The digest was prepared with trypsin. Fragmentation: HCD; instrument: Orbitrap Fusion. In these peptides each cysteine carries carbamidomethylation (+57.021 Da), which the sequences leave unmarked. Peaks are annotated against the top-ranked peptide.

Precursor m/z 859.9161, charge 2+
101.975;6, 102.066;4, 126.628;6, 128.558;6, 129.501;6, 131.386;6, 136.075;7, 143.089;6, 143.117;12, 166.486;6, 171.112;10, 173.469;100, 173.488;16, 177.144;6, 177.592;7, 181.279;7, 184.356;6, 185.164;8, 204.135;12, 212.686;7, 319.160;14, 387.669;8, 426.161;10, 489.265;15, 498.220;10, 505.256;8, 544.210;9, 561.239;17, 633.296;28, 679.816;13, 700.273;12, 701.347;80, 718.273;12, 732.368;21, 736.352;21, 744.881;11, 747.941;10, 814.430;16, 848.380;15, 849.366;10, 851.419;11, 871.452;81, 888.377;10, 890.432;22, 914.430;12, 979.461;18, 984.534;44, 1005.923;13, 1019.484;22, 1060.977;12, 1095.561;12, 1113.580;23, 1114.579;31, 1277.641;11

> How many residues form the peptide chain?
Its length is 17 residues.

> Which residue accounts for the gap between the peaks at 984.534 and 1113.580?
Gap of 129.046 observed, consistent with residue mass 129.043 for glutamate (E).

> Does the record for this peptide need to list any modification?
The answer is no.

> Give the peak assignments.
871.452 y9 | 701.347 y7 | 984.534 y10 | 1114.579 y11+i | 1113.580 y11 | 814.430 y8 | 489.265 y5 | 848.380 b8 | 319.160 y3 | 1095.561 y11-H2O | 718.273 b7-NH3 | 204.135 y2 | 888.377 b9-NH3 | 498.220 PDAVD internal | 426.161 b5-NH3 | 136.075 imm Y

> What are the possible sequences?
SSGPNYEIGLPDAVDGK, probability 99%

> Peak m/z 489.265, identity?
m/z 489.265 represents y5, namely the last 5 residues (AVDGK), charge 1+.

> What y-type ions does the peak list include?
y2, y3, y5, y7, y8, y9, y10 and y11.

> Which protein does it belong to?
glutamate--tRNA ligase (gus1, B6K3T6), residues 190 to 206.

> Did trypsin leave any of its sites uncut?
None were missed.